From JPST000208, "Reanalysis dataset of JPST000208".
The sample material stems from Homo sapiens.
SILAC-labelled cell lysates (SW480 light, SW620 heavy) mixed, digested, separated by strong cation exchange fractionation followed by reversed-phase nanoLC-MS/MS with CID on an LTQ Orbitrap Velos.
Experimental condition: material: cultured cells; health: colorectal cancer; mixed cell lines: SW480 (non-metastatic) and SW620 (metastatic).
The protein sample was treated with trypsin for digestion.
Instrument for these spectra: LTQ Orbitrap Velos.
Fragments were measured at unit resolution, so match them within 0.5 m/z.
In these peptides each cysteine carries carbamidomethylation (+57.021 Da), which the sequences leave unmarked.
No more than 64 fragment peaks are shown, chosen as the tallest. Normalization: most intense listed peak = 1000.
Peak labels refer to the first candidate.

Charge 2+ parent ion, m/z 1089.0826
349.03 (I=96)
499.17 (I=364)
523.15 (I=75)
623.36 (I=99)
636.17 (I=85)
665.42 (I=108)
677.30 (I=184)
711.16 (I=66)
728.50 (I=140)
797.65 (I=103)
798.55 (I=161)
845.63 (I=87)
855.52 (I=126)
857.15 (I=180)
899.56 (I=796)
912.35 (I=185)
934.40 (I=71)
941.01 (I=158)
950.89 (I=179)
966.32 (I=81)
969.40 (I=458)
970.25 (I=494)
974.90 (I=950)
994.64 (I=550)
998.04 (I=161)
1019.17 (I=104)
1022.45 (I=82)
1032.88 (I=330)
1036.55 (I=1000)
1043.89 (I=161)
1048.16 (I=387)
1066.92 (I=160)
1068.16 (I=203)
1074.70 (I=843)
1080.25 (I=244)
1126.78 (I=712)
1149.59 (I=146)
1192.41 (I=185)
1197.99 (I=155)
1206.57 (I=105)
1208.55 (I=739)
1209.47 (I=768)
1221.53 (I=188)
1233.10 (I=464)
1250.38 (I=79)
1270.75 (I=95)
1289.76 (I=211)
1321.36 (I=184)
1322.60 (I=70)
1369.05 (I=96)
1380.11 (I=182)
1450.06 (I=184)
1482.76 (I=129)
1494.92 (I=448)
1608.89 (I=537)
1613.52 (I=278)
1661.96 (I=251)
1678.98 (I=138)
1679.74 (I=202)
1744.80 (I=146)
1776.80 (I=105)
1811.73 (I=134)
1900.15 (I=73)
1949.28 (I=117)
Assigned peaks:
mz,ion
899.56,y7
1208.55,y10
1678.98,y15
974.90,y18²⁺
499.17,b5
728.50,b8
969.40,b10
1776.80,y16-NH3
623.36,b7-H2O
711.16,b8-NH3
798.55,y6 or b16-H2O²⁺
1080.25,p-H2O²⁺
ID: TKGPDAASKLPLVTPHTQCR
Match confidence: secure, 99%
Runners-up: none found
Mods: only the fixed ones | Molecular formula: C93H157N29O29S | Calculated monoisotopic mass: 2176.1423 Da | Precursor error: +3.8 ppm | Bond coverage: 5 of 19 | Residues the ladder does not order: T1-K2, G3-D5, A6-S8, K9-L10, P11-V13, T14-R20